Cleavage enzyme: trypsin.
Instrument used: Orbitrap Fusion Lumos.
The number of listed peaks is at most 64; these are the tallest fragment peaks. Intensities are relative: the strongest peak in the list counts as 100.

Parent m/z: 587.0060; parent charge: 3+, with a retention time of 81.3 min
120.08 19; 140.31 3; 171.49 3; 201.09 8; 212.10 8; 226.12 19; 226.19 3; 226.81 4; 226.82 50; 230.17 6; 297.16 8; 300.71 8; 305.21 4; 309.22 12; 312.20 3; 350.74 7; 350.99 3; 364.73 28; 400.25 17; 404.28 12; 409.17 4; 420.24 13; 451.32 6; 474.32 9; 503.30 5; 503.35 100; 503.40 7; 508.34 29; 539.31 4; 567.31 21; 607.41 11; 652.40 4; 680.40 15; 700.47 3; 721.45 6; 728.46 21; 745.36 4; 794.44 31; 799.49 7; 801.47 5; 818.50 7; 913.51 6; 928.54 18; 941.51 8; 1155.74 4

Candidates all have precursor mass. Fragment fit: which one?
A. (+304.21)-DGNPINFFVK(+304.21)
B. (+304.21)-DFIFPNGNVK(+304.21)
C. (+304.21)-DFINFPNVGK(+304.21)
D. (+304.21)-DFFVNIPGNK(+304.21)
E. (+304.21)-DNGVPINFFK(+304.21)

Answer: C ((+304.21)-DFINFPNVGK(+304.21)). Matches among the b and y ions: 2 for A, 5 for B, 9 for C, 3 for D and 2 for E.

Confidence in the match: 99%
Annotation:
mz,ion
451.32,y1
508.34,y2
607.41,y3
721.45,y4
420.24,b1
567.31,b2
680.40,b3
794.44,b4
941.51,b5
801.47,y5-NH3
539.31,a2
652.40,a3
913.51,a5
120.08,immonium F
305.21,whole tag